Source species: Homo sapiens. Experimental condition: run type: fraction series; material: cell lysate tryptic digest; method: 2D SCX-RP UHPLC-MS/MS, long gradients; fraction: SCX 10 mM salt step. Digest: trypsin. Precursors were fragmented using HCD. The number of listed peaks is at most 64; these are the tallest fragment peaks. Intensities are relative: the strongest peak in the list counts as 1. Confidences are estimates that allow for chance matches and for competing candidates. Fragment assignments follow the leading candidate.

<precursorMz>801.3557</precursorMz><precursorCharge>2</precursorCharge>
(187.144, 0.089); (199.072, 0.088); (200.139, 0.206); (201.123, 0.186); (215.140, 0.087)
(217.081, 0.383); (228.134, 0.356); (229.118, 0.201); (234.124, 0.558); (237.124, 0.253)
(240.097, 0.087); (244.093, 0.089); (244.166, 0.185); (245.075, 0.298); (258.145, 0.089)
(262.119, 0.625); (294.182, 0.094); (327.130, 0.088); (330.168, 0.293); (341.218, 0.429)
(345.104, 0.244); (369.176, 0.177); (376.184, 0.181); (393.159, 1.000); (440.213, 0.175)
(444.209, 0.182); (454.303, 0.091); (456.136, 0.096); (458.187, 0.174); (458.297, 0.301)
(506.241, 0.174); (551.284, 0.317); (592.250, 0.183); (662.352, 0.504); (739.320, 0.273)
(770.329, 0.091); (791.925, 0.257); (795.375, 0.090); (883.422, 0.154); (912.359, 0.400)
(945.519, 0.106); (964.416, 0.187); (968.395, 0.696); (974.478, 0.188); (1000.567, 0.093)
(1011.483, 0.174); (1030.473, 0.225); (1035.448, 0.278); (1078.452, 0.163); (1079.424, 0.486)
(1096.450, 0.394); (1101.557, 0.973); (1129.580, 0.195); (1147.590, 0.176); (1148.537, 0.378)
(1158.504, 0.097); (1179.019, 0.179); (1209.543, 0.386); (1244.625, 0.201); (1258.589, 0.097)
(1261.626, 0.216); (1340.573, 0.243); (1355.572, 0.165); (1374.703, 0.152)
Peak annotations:
m/z 393.16: b3
m/z 968.40: y10
m/z 262.12: b2
m/z 234.12: a2
m/z 1079.42: y11-NH3
m/z 1096.45: y11
m/z 1209.54: y12
m/z 739.32: y7
m/z 1340.57: y13
m/z 592.25: y6
m/z 376.18: y4
m/z 506.24: b4
m/z 1078.45: y11-H2O
Rank 1: NFMIQGGDFSEGN[Deamidated]GK
Probability correct: 99%
Mods: deamidation on N13; Molecular formula: C68H100N18O25S; Monoisotopic mass: 1600.6828 Da; Share of listed intensity explained: 33%; Organism: Homo sapiens